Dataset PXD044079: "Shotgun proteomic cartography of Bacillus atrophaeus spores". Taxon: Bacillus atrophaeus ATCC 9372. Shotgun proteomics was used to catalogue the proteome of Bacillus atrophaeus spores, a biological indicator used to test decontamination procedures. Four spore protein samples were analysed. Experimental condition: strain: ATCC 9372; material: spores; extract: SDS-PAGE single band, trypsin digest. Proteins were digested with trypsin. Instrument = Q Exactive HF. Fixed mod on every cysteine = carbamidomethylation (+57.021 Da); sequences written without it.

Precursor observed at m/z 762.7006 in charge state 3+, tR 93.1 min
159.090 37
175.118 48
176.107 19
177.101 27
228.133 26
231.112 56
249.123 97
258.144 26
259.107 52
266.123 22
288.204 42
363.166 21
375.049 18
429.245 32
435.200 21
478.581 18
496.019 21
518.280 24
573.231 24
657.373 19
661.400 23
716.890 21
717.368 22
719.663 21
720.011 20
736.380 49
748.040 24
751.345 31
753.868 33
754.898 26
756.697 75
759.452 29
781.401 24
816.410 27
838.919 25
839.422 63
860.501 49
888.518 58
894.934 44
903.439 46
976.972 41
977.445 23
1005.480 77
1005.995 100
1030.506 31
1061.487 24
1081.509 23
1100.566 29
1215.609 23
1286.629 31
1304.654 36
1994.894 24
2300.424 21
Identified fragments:
518.280	y4
759.452	y6 +LK
860.501	y7 +T
1304.654	y11
716.890	y12^2 +K
781.401	y13^2 +E
838.919	y14^2 +D
903.439	y15^2 +E
976.972	y16^2 +F
1005.480	y17^2 +G
258.144	y2-18
894.934	y15-17^2
259.107	b2-18
1061.487	b18-18^2
249.123	a2
756.697	prec-18^3
159.090	imm W
Leading candidate: EFGFEDEKGSNWTLKELEK
Conf.: 99%
PTMs: none; Formula: C103H152N24O35; Monoisotopic mass: 2285.0852 Da; Precursor mass error: -2.3 ppm; Share of listed intensity explained: 39%; Backbone bonds with an ion: 10 of 18; Residues whose order the peaks leave open: E1-F2, G9-W12, L14-K15, E16-K19